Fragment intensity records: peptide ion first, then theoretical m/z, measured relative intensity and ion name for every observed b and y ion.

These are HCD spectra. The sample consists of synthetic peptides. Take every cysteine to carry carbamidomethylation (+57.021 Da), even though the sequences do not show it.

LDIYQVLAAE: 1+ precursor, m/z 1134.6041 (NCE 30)
BEGIN PEAKS
916.514 | 130 "b8",
845.477 | 160 "b7",
732.393 | 899 "b6",
633.324 | 669 "b5",
630.346 | 50 "y6",
505.266 | 370 "b4",
403.219 | 40 "y4",
342.202 | 999 "b3",
290.135 | 60 "y3",
229.118 | 310 "b2",
219.098 | 80 "y2",
148.060 | 40 "y1"
END PEAKS

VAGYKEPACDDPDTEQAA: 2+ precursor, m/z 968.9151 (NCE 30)
BEGIN PEAKS
1648.680 | 120 "b15",
1418.589 | 180 "b13",
1289.495 | 150 "y12",
1206.510 | 969 "b11",
1121.405 | 70 "y10",
1091.483 | 160 "b10",
976.456 | 180 "b9",
760.322 | 120 "b14²⁺",
731.321 | 340 "y7",
648.335 | 999 "b6",
603.758 | 90 "b11²⁺",
519.293 | 160 "b5",
391.198 | 280 "b4",
289.151 | 290 "y3",
228.134 | 240 "b3",
171.113 | 250 "b2",
161.092 | 130 "y2"
END PEAKS

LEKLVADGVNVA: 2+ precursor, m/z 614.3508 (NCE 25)
BEGIN PEAKS
1039.578 | 719 "b10",
985.568 | 60 "y10",
925.535 | 310 "b9",
857.473 | 20 "y9",
826.467 | 90 "b8",
769.445 | 130 "b7",
744.389 | 20 "y8",
654.419 | 160 "b6",
645.320 | 140 "y7",
583.381 | 340 "b5",
574.283 | 50 "y6",
569.827 | 609 "b11²⁺",
520.293 | 999 "b10²⁺",
484.313 | 100 "b4",
463.271 | 110 "b9²⁺",
413.737 | 20 "b8²⁺",
371.229 | 60 "b3",
303.166 | 150 "y3",
243.134 | 110 "b2",
189.123 | 250 "y2"
END PEAKS

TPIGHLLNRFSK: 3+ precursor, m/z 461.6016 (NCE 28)
BEGIN PEAKS
1071.606 | 39 "y9",
877.525 | 118 "y7",
764.441 | 176 "y6",
651.357 | 137 "y5",
641.375 | 784 "y11²⁺",
619.356 | 39 "b6",
618.846 | 39 "b11²⁺",
592.849 | 999 "y10²⁺",
575.330 | 20 "b10²⁺",
537.314 | 98 "y4",
536.307 | 921 "y9²⁺",
507.796 | 196 "y8²⁺",
506.272 | 39 "b5",
439.266 | 78 "y7²⁺",
382.724 | 39 "y6²⁺",
312.192 | 39 "b3",
234.145 | 20 "y2",
199.108 | 137 "b2",
147.113 | 59 "y1"
END PEAKS

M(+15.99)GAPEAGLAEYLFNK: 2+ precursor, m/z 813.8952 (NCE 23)
BEGIN PEAKS
1422.726 | 10 "y13",
1366.635 | 10 "b13",
1351.689 | 999 "y12",
1254.636 | 30 "y11",
1219.566 | 30 "b12",
1125.594 | 120 "y10",
1106.482 | 20 "b11",
1054.557 | 150 "y9",
997.535 | 30 "y8",
943.419 | 20 "b10",
884.451 | 110 "y7",
813.414 | 80 "y6",
743.339 | 50 "b8",
711.867 | 80 "y13²⁺",
684.372 | 70 "y5",
676.348 | 539 "y12²⁺",
630.255 | 20 "b7",
573.234 | 80 "b6",
521.308 | 50 "y4",
502.197 | 50 "b5",
408.224 | 80 "y3",
373.154 | 10 "b4",
276.101 | 859 "b3",
261.156 | 60 "y2",
205.064 | 709 "b2",
147.113 | 20 "y1"
END PEAKS

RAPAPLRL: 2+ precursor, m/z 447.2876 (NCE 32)
BEGIN PEAKS
737.467 | 490 "y7",
666.430 | 909 "y6",
606.372 | 509 "b6",
569.377 | 110 "y5",
498.340 | 240 "y4",
493.288 | 30 "b5",
396.235 | 999 "b4",
381.740 | 470 "b7²⁺",
369.237 | 40 "y7²⁺",
333.719 | 120 "y6²⁺",
288.203 | 30 "y2",
247.148 | 170 "b5²⁺",
228.146 | 200 "b2",
132.102 | 170 "y1"
END PEAKS

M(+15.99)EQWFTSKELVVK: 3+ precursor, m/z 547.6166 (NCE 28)
BEGIN PEAKS
1236.699 | 20 "y10",
1050.619 | 100 "y9",
903.551 | 250 "y8",
802.503 | 230 "y7",
747.404 | 529 "y12²⁺",
738.292 | 40 "b5",
715.471 | 100 "y6",
698.334 | 50 "b11²⁺",
682.882 | 869 "y11²⁺",
648.800 | 60 "b10²⁺",
618.853 | 999 "y10²⁺",
592.258 | 160 "b9²⁺",
591.223 | 110 "b4",
587.376 | 280 "y5",
525.813 | 589 "y9²⁺",
458.334 | 140 "y4",
452.279 | 500 "y8²⁺",
405.144 | 230 "b3",
401.755 | 260 "y7²⁺",
358.239 | 60 "y6²⁺",
345.250 | 70 "y3",
277.085 | 280 "b2",
246.181 | 260 "y2",
173.128 | 60 "y3²⁺",
147.113 | 500 "y1"
END PEAKS

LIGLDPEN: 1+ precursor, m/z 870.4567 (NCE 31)
BEGIN PEAKS
738.403 | 40 "b7",
644.289 | 30 "y6",
512.308 | 100 "b5",
474.183 | 250 "y4",
359.156 | 999 "y3",
284.197 | 180 "b3",
262.103 | 60 "y2",
227.175 | 170 "b2"
END PEAKS

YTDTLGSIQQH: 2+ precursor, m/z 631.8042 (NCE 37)
BEGIN PEAKS
1099.538 | 55 "y10",
998.490 | 164 "y9",
883.463 | 150 "y8",
782.416 | 233 "y7",
669.331 | 944 "y6",
612.310 | 192 "y5",
525.278 | 164 "y4",
481.193 | 137 "b4",
412.194 | 274 "y3",
380.145 | 178 "b3",
284.135 | 274 "y2",
265.118 | 561 "b2",
156.077 | 999 "y1"
END PEAKS

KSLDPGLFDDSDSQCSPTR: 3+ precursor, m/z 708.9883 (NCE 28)
BEGIN PEAKS
1505.675 | 30 "b14",
1414.554 | 40 "y12",
1377.617 | 50 "b13",
1290.585 | 110 "b12",
1267.486 | 100 "y11",
1175.558 | 70 "b11",
1152.459 | 100 "y10",
1088.526 | 140 "b10",
1037.432 | 130 "y9",
973.499 | 140 "b9",
950.400 | 260 "y8",
876.873 | 30 "b16²⁺",
858.472 | 230 "b8",
841.360 | 170 "y15²⁺",
835.373 | 430 "y7",
833.357 | 110 "b15²⁺",
753.341 | 40 "b14²⁺",
748.341 | 350 "y6",
711.404 | 799 "b7",
707.781 | 60 "y12²⁺",
689.312 | 110 "b13²⁺",
645.796 | 60 "b12²⁺",
620.282 | 999 "y5",
598.320 | 190 "b6",
588.283 | 70 "b11²⁺",
544.767 | 40 "b10²⁺",
519.219 | 30 "y9²⁺",
487.253 | 30 "b9²⁺",
475.703 | 20 "y8²⁺",
460.251 | 609 "y4",
444.245 | 629 "b4",
429.740 | 20 "b8²⁺",
418.190 | 100 "y7²⁺",
374.674 | 60 "y6²⁺",
373.219 | 509 "y3",
356.205 | 30 "b7²⁺",
329.218 | 70 "b3",
310.645 | 80 "y5²⁺",
276.167 | 40 "y2",
216.134 | 20 "b2",
175.119 | 80 "y1"
END PEAKS

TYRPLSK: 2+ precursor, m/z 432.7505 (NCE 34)
BEGIN PEAKS
763.446 | 509 "y6",
718.388 | 599 "b6",
631.356 | 839 "b5",
600.383 | 529 "y5",
518.272 | 140 "b4",
444.282 | 230 "y4",
421.219 | 679 "b3",
382.227 | 120 "y6²⁺",
347.229 | 70 "y3",
316.182 | 50 "b5²⁺",
265.118 | 140 "b2",
234.145 | 629 "y2",
147.113 | 999 "y1"
END PEAKS

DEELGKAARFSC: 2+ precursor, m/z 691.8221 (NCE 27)
BEGIN PEAKS
1204.596 | 20 "b11",
1138.567 | 50 "y10",
1117.564 | 10 "b10",
1009.525 | 140 "y9",
970.495 | 30 "b9",
896.441 | 579 "y8",
839.419 | 150 "y7",
814.394 | 20 "b8",
743.357 | 80 "b7",
711.324 | 599 "y6",
672.320 | 30 "b6",
640.287 | 250 "y5",
634.309 | 400 "y11²⁺",
602.801 | 170 "b11²⁺",
569.787 | 430 "y10²⁺",
569.250 | 90 "y4",
559.285 | 50 "b10²⁺",
544.225 | 70 "b5",
505.266 | 460 "y9²⁺",
487.203 | 130 "b4",
485.751 | 50 "b9²⁺",
448.724 | 140 "y8²⁺",
420.213 | 50 "y7²⁺",
413.149 | 50 "y3",
374.119 | 999 "b3",
266.081 | 90 "y2",
245.077 | 539 "b2",
179.048 | 160 "y1"
END PEAKS

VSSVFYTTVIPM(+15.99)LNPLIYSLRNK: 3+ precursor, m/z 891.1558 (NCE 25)
BEGIN PEAKS
1574.872 | 120 "y13",
1330.784 | 10 "y11",
1286.696 | 30 "y22²⁺",
1243.180 | 80 "y21²⁺",
1217.700 | 30 "y10",
1199.664 | 30 "y20²⁺",
1150.130 | 619 "y19²⁺",
1103.657 | 70 "y9",
1097.588 | 40 "b10",
1076.595 | 729 "y18²⁺",
995.064 | 769 "y17²⁺",
984.504 | 30 "b9",
944.540 | 450 "y16²⁺",
894.016 | 350 "y15²⁺",
893.520 | 30 "y7",
844.482 | 639 "y14²⁺",
787.940 | 999 "y13²⁺",
784.388 | 30 "b7",
780.436 | 70 "y6",
739.413 | 10 "y12²⁺",
683.340 | 70 "b6",
665.896 | 10 "y11²⁺",
617.373 | 30 "y5",
609.354 | 20 "y10²⁺",
552.332 | 30 "y9²⁺",
520.277 | 90 "b5",
373.208 | 100 "b4",
309.190 | 10 "y5²⁺",
274.140 | 60 "b3",
187.108 | 70 "b2"
END PEAKS

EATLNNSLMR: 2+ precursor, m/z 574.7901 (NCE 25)
BEGIN PEAKS
1019.530 | 30 "y9",
948.493 | 280 "y8",
847.445 | 290 "y7",
734.361 | 999 "y6",
620.318 | 410 "y5",
529.262 | 20 "b5",
510.269 | 30 "y9²⁺",
506.276 | 210 "y4",
474.750 | 230 "y8²⁺",
424.226 | 90 "y7²⁺",
419.243 | 90 "y3",
415.219 | 30 "b4",
367.684 | 20 "y6²⁺",
306.159 | 160 "y2",
302.135 | 140 "b3",
201.087 | 130 "b2",
175.119 | 150 "y1"
END PEAKS